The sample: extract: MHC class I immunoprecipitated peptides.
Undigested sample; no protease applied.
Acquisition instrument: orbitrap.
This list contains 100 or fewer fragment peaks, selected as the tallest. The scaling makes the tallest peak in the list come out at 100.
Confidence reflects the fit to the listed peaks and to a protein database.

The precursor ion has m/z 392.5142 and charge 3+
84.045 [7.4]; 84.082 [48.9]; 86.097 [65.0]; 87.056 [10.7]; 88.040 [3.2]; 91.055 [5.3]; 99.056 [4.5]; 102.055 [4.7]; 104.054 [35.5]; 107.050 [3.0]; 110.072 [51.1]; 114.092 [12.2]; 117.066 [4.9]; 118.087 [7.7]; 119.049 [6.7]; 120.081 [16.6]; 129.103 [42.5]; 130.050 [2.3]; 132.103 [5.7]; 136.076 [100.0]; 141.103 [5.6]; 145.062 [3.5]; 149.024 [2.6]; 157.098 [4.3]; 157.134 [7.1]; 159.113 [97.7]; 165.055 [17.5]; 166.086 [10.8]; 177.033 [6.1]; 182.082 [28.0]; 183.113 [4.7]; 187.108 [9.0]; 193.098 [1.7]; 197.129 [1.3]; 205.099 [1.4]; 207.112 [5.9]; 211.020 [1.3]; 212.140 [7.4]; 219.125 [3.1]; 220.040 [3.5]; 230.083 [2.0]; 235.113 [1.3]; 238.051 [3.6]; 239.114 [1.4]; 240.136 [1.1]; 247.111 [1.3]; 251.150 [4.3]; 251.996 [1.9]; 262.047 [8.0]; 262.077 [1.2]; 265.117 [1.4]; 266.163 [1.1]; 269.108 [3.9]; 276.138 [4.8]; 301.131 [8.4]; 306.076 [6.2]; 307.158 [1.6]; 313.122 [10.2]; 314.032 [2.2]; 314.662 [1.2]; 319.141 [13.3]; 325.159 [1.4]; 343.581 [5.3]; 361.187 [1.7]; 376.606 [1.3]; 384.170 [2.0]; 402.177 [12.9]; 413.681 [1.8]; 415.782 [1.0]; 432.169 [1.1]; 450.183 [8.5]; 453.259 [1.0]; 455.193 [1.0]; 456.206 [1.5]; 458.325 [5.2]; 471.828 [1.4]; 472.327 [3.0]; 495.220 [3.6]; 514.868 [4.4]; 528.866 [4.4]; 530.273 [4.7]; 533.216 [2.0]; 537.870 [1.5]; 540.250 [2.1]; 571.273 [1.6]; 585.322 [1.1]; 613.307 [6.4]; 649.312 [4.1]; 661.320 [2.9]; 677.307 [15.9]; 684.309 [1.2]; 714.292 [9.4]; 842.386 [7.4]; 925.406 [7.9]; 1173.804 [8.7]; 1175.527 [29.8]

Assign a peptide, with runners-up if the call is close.
SVM(+15.99)KTYHMY
Confidence in the match: 99%

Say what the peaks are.
182.082 -> y1, 313.122 -> y2, 450.183 -> y3, 714.292 -> y5, 842.386 -> y6, 495.220 -> y7^2, 187.108 -> b2, 432.169 -> y3-18, 159.113 -> a2, 1175.527 -> precursor, 384.170 -> TYH-18 internal, 402.177 -> TYH internal, 530.273 -> KTYH internal, 533.216 -> TYHM internal, 540.250 -> M(+15.99)KTY internal, 84.082 -> imm K-17, 104.054 -> imm M, 110.072 -> imm H, 136.076 -> imm Y

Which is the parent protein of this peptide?
SLIT-ROBO Rho GTPase-activating protein 2 (SRGAP2, O75044), residues 162 to 170; number of other genes with the same peptide: 2.

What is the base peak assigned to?
Assignment for m/z 136.076: imm Y, i.e. the immonium ion of tyrosine.